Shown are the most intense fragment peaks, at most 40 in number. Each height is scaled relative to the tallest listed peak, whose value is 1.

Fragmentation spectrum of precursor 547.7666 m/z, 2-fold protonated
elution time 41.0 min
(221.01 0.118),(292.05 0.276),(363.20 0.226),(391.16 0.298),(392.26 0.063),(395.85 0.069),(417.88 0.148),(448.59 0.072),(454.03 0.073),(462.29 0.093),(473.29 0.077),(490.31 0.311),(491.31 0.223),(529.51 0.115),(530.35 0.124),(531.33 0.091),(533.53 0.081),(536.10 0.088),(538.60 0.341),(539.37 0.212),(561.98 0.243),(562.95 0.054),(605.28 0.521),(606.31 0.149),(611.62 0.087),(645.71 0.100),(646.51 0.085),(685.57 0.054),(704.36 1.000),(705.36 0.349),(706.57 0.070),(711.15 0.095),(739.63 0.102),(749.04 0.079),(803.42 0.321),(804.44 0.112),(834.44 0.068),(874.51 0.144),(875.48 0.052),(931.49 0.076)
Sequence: YGAVVDWER - 99%
PTMs: none; Molecular formula: C50H71N13O15; Matched intensity: 65%
Labelled peaks: 221.01 [b2], 292.05 [b3], 363.20 [a4], 391.16 [b4], 392.26 [b4 iso1], 462.29 [a5], 490.31 [b5 or y3], 538.60 [precursor-H2O^2], 605.28 [y4], 606.31 [y4 iso1], 704.36 [y5], 705.36 [y5 iso1], 803.42 [y6], 804.44 [y6 iso1], 874.51 [y7], 875.48 [y7 iso1], 931.49 [y8]

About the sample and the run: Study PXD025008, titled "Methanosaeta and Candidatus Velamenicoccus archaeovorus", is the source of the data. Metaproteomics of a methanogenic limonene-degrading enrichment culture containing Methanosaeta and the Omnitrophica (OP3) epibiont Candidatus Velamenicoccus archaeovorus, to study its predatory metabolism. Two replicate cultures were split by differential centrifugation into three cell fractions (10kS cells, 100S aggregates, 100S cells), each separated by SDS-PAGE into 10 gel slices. Sample conditions: run type: fraction series; organism: Methanosaeta and Candidatus Velamenicoccus archaeovorus (enrichment culture); material: cells; medium: methanogenic medium with limonene as carbon source; fraction: gel slice 10. The protein sample was treated with trypsin for digestion. Acquired on LTQ Orbitrap Velos with CID. Fragment tolerance: 0.5 m/z.